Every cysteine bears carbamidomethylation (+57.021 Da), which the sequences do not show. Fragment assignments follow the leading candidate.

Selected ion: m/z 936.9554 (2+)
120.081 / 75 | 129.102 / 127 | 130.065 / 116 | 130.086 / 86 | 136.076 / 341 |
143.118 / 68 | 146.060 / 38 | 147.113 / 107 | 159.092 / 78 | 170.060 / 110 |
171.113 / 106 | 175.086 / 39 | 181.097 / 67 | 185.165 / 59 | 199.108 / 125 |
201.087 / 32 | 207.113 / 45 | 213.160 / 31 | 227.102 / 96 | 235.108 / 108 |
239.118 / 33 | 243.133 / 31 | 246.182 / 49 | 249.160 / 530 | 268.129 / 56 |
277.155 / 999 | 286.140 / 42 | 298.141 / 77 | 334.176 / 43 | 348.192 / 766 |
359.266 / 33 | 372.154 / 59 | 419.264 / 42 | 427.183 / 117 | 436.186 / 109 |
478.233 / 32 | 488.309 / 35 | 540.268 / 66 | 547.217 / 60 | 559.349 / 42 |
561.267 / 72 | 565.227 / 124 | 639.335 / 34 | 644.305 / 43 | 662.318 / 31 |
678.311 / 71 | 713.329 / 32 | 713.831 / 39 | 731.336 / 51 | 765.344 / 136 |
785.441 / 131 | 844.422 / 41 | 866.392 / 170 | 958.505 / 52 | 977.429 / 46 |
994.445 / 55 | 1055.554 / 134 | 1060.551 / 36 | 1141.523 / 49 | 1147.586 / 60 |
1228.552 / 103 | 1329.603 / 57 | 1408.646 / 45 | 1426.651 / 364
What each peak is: y1 147.11; y3 436.19; y4 565.23; y5 678.31; y6 765.34; y7 866.39; y8 994.45; y9 1141.52; y10 1228.55; y11 1329.60; y12 1426.65; y12^2 713.83; b2 277.16; b3 348.19; y1-H2O 129.10; y1-NH3 130.09; y4-H2O 547.22; y8-NH3 977.43; y12-H2O 1408.65; a2 249.16; internal AV-CO 143.12; internal AV 171.11; internal PT-H2O 181.10; internal PT 199.11; internal YA-CO 207.11; internal YA 235.11; internal IE 243.13; internal PTS-H2O 268.13; internal PTS 286.14; internal YAV 334.18; internal PTSFQ 561.27; internal PTSFQT 662.32; Imm-F 120.08; Imm-Y 136.08
Leading candidate: IYAVPTSFQTSIECEK (99%)
Mods: only the fixed ones
Mass error: -0.7 ppm
Intensity explained: 74%
Bond coverage: 13 of 15
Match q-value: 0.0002
Residues whose order the peaks leave open: I1-Y2, C14-E15

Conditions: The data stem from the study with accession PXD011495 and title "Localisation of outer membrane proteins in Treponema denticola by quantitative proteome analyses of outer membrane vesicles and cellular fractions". The sample under study is from Treponema denticola ATCC 35405. Conditions of this sample: strain: ATCC 35405. Protease: trypsin. These spectra were measured on Q Exactive.